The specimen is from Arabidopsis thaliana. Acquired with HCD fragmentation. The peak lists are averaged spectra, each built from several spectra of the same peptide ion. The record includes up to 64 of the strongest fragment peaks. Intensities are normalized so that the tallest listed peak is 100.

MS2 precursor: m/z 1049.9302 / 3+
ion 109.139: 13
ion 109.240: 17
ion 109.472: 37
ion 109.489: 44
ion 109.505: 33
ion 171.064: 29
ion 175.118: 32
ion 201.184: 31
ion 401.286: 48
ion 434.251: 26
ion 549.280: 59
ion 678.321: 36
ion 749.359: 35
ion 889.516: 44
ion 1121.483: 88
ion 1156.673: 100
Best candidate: [+304.2054]-EDEAEGADILLVK[+304.2054]PGLPYLDIIR
How sure: probable, 90%
Lower-ranked matches: none found
Chemical formula: C129[13C]14H235N33[15N]2O43 | Cleavages seen: 9 of 22 | Protein: Delta-aminolevulinic acid dehydratase 1, chloroplastic (HEMB1, Q9SFH9) | Location: 339-361
Identified fragments: 175.118 y1, 401.286 y3, 434.251 b1, 549.280 b2, 678.321 b3, 749.359 b4, 889.516 y7, 1121.483 b8, 1156.673 y10